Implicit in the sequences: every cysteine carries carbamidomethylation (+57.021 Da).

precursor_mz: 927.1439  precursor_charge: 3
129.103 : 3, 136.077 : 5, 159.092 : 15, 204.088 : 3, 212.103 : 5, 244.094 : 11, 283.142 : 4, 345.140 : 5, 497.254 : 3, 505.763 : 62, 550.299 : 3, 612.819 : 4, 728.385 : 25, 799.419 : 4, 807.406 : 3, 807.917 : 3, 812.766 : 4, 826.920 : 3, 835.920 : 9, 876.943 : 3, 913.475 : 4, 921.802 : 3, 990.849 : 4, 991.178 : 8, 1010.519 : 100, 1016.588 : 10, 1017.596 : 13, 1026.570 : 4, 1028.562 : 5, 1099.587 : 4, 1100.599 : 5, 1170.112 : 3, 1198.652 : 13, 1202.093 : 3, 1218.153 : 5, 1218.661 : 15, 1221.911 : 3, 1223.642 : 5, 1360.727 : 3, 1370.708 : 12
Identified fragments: [(159.092, "imm W"), (212.103, "PN internal"), (244.094, "b3"), (283.142, "PNA internal"), (345.140, "b4"), (497.254, "y9-NH3^2"), (505.763, "y9^2"), (550.299, "b11^2"), (728.385, "y6"), (799.419, "y7"), (807.406, "b16^2"), (826.920, "b17-H2O^2"), (835.920, "b17^2"), (876.943, "b18-NH3^2"), (913.475, "y8"), (1010.519, "y9"), (1028.562, "b10"), (1099.587, "b11"), (1100.599, "b11+i"), (1198.652, "b12"), (1218.153, "y23^2"), (1223.642, "y12"), (1370.708, "b14")]
Match: DGATPALRFVAVGDWGGVPNAPFHTAR
ID confidence: 99%
Chemical formula: C126H187N37O35
Precursor mass error: +3.9 ppm
Protein match: Tartrate-resistant acid phosphatase type 5 (ACP5, P13686)
Protein positions: 20-46
Observed mass: 2778.410 Da
Order taken from the database: D1-A3, P5-V10, G13-D14, P22-R27

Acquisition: Sample from Homo sapiens. For these spectra the fragmentation method was HCD.